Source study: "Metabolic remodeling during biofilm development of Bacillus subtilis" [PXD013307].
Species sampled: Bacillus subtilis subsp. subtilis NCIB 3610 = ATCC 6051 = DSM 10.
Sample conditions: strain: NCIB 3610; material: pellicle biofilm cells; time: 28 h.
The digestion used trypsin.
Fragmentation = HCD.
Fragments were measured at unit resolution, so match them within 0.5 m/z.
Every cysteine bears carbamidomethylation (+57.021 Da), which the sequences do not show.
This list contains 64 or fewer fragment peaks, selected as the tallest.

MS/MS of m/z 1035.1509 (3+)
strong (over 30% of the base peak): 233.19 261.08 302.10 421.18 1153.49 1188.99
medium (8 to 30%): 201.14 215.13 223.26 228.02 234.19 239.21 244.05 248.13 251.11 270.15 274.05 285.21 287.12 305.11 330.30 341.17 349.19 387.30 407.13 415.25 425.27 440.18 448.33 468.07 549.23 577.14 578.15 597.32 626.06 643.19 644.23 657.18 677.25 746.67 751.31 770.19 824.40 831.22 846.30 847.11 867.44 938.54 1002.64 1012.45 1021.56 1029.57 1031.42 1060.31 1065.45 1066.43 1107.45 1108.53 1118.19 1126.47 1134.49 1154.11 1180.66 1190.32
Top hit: FLCSGYAADDGAALHFINDQLFQTVSSR
Match probability: 90%
Modifications: only the fixed ones | Chemical formula: C137H203N37O44S | Monoisotopic mass: 3102.4505 Da | Intensity explained: 40% | Protein's organism: Bacillus subtilis | Neutral mass: 3102.431 Da | Stretches of unproven order: F1-L2, S4-Y6, A8-D9, G11-A12, A13-L14, H15-N18, Q20-L21, S26-R28
Peak annotations:
a2+	233.19
b2+	261.08
y3+	349.19
b3+	421.18
y4+	448.33
y5+	549.23
y6+	677.25
y7+	824.40
y14++	846.30
y16++	938.54
y18++	1002.64
y19++	1060.31
y9+	1065.45
y9+ iso1	1066.43
y21++	1153.49
y10+	1180.66
y22++	1188.99